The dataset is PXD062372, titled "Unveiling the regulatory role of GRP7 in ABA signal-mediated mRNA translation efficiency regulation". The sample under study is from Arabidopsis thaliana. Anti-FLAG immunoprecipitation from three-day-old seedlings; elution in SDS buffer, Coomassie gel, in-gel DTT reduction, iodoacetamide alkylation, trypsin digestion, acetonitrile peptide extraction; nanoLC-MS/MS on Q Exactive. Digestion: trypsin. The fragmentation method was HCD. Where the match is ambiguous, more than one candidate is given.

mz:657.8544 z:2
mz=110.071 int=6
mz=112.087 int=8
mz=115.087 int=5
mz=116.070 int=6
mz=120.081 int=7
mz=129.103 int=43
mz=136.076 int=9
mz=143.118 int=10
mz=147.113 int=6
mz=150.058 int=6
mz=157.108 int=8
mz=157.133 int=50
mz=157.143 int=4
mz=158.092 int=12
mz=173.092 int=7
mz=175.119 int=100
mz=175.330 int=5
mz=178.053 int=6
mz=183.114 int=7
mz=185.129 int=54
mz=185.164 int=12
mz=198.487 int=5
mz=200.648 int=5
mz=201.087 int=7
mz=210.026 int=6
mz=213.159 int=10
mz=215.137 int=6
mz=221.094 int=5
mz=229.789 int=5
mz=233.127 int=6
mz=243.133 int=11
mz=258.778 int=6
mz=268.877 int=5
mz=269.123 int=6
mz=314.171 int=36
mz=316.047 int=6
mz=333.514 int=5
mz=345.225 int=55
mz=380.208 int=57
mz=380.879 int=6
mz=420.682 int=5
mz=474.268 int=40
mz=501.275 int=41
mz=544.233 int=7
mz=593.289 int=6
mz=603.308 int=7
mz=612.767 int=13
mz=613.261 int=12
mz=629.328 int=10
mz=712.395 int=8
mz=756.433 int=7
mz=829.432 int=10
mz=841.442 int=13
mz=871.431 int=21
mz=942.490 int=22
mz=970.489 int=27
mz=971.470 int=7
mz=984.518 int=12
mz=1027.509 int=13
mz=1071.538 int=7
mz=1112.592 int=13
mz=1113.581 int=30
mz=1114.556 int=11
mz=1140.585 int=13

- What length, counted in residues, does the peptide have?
  Length: 11 residues.

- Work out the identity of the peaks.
  175.119: y1
345.225: y3
474.268: y4
603.308: y5
380.208: y6++
501.275: y8++
185.129: b2
314.171: b3
712.395: b6
841.442: b7
970.489: b8
1027.509: b9
1140.585: b10
157.108: y1-H2O
158.092: y1-NH3
871.431: y7-NH3
984.518: y8-NH3
157.133: a2
942.490: a8
1112.592: a10
173.092: internal-AE-CO
201.087: internal-AE
215.137: internal-EL-CO
243.133: internal-EL
544.233: internal-EREE
112.087: imm(R-NH3)

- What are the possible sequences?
    LAELEREEGIR	confident

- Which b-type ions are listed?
  b2, b3, b6, b7, b8, b9 and b10.

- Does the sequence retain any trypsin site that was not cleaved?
  1 skipped, after R6.